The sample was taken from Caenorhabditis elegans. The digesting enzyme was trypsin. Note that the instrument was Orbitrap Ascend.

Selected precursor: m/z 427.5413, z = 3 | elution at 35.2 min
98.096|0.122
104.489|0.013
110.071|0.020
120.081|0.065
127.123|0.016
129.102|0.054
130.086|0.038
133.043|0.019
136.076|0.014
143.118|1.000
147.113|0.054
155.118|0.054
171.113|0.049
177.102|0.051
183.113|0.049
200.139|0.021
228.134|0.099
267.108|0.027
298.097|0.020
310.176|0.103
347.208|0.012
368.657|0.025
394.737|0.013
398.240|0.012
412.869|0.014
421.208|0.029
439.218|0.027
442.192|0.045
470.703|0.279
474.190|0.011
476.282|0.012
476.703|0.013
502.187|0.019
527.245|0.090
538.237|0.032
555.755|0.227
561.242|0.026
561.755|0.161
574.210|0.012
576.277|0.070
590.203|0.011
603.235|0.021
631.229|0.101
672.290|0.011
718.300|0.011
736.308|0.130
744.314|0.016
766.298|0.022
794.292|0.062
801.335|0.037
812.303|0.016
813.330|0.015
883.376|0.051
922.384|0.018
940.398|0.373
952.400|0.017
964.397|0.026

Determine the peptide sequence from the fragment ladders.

From precursor m/z 427.5413 and charge 3+, the neutral mass comes to 1279.602 Da.

Series: y; read from: C-terminus; start: water plus a proton (19.018):
y1 147.113: +128.095 = K
y2 310.176: +163.063 = Y
y3 439.218: +129.042 = E
y4 576.277: +137.059 = H
y5 736.308: +160.031 = C(+57.02)
y6 883.376: +147.068 = F
y7 940.398: +57.022 = G
MH+ exceeds the last y ion by 340.21, corresponding to an unread stretch

From a start of one proton (1.007), the b ions read from the N-terminal end:
b1 171.113: +170.106 = L/I with the terminal +57.02
b2 228.134: +57.021 = G
b4 398.240: +170.106 = a gap (could be A + V, or G + L/I, in either order)

Joining the ladders at b 228.134 and y 940.398: 113.08 = L/I

The matching peptide is [Carbamidomethyl]-IGIGFC[Carbamidomethyl]HEYK; 1279.602 Da is its calculated mass. The mass differences alone cannot distinguish L from I.

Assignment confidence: good, 85%
Marked peaks:
mz,ion
110.071,Imm-H
120.081,Imm-F
129.102,y1-H2O+
130.086,y1-NH3+
133.043,Imm-C(cam)
136.076,Imm-Y
143.118,a1+
147.113,y1+
171.113,b1+
200.139,a2+
228.134,b2+
267.108,int. HE
298.097,int. C[Carbamidomethyl]H
310.176,y2+
368.657,y5++
398.240,b4+
421.208,y3-H2O+
439.218,y3+
442.192,y6++
470.703,y7++
502.187,int. GFC[Carbamidomethyl]H
527.245,y8++
555.755,y9++
574.210,int. FC[Carbamidomethyl]HE
576.277,y4+
590.203,int. C[Carbamidomethyl]HEY
718.300,y5-H2O+
736.308,y5+
883.376,y6+
922.384,y7-H2O+
940.398,y7+